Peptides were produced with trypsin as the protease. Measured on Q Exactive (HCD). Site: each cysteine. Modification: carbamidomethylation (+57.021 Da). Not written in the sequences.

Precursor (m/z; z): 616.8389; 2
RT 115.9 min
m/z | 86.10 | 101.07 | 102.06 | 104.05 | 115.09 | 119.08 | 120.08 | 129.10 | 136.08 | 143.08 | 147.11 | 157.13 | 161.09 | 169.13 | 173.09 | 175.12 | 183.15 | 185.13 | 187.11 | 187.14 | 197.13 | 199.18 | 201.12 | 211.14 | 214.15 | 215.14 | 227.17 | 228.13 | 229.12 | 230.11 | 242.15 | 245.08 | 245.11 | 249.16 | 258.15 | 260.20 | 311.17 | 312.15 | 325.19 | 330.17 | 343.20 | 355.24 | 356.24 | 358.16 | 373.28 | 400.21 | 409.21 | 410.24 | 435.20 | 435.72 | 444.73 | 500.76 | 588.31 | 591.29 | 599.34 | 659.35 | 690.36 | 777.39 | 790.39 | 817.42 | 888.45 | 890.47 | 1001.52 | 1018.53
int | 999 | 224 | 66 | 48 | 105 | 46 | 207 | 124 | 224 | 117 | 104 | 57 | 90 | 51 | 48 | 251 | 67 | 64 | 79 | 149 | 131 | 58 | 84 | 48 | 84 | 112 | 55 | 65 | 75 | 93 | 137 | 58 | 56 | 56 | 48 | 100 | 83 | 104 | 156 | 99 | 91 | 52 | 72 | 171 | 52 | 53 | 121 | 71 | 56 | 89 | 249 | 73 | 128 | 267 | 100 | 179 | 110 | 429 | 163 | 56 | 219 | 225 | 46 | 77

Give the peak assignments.
175.12 (y1); 435.20 (y3); 591.29 (y5); 690.36 (y6); 777.39 (y7); 890.47 (y8); 1018.53 (y9); 215.14 (b2); 343.20 (b3); 500.76 (y9-H2O++); 197.13 (b2-H2O); 325.19 (b3-H2O); 187.14 (a2); 187.11 (SV internal); 201.12 (LS internal); 214.15 (QL-CO internal); 230.11 (TQ internal); 242.15 (QL internal); 86.10 (imm(L/I)); 101.07 (imm(Q)); 102.06 (imm(E)); 104.05 (imm(M))

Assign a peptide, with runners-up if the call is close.
1. LTQLSVGVMER (confidence 99%)

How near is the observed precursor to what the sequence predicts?
By calculation the m/z is 616.8370, which means an error of +3.1 ppm.

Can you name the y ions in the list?
y1, y3, y5, y6, y7, y8 and y9.

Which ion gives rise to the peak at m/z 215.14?
It is b2 at m/z 215.14: the first 2 residues (LT), charge 1+.

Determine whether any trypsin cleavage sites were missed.
None present.